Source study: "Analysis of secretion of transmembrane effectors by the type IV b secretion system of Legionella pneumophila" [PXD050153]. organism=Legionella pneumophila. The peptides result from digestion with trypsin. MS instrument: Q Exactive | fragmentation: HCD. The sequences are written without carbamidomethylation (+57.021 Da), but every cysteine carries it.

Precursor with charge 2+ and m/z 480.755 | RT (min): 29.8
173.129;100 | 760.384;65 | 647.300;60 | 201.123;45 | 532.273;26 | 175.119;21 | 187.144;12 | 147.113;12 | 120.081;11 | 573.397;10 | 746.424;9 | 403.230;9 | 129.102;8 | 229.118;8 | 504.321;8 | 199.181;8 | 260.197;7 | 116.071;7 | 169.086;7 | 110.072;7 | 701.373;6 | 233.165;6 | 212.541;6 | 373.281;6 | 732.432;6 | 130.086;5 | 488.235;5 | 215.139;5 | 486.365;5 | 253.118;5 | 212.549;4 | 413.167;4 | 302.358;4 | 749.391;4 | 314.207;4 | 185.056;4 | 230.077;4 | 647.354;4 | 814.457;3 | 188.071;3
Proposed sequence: SLIDEIDR
Estimated confidence: secure
Calculated monoisotopic mass: 959.4924 Da | Share of listed intensity explained: 64% | Bonds covered: 5 of 7 | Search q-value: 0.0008 | Peptide ends: one end was not made by the enzyme | Residues the ladder does not order: S1-L2, I6-D7
Fragment annotation:
173.129  a2
175.119  y1
201.123  b2
229.118  internal ID
314.207  b3
403.230  y3
532.273  y4
647.300  y5
760.384  y6